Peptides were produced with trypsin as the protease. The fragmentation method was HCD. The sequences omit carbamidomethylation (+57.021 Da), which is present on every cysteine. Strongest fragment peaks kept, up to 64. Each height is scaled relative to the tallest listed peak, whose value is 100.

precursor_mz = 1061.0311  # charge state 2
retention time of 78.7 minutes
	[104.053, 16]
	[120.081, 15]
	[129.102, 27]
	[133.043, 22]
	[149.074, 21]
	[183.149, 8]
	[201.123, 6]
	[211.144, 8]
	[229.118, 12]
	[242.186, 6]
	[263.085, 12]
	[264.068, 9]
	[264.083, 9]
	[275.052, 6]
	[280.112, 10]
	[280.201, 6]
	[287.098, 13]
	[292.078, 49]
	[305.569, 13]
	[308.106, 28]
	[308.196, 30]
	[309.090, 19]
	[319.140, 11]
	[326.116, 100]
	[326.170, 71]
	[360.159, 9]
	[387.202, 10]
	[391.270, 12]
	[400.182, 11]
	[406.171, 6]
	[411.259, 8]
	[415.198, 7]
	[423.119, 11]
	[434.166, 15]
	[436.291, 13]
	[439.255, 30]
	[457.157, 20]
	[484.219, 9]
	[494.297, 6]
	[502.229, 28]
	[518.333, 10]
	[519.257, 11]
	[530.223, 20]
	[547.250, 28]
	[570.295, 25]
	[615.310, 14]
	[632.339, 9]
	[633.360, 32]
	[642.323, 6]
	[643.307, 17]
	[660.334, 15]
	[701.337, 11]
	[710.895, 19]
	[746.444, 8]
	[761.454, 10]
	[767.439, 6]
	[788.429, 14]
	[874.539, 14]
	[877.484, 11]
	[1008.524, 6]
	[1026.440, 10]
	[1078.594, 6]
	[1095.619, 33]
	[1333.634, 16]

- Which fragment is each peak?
  326.116  y2
457.157  y3
1026.440  y8
1333.634  y11
229.118  b2
400.182  b4
547.250  b5
660.334  b6
788.429  b7
1095.619  b10
710.895  b13++
767.439  b14++
308.106  y2-H2O
530.223  b5-NH3
642.323  b6-H2O
643.307  b6-NH3
1078.594  b10-NH3
201.123  a2
519.257  a5
632.339  a6
287.098  DGN internal
308.196  PPI internal
319.140  GNF internal
326.170  PLD internal
360.159  DLM internal
423.119  MMC internal
434.166  DGNF internal
436.291  LKPP internal
439.255  IPLD internal
518.333  PPIPL internal
570.295  PLDLM internal
633.360  PPIPLD internal
701.337  PLDLMM internal
104.053  M immonium
120.081  F immonium
133.043  C(cam) immonium

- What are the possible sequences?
  1. LDGNFLKPPIPLDLMMCF (99%)

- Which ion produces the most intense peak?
  At m/z 326.116: y2, corresponding to the last 2 residues (CF), charge 1+.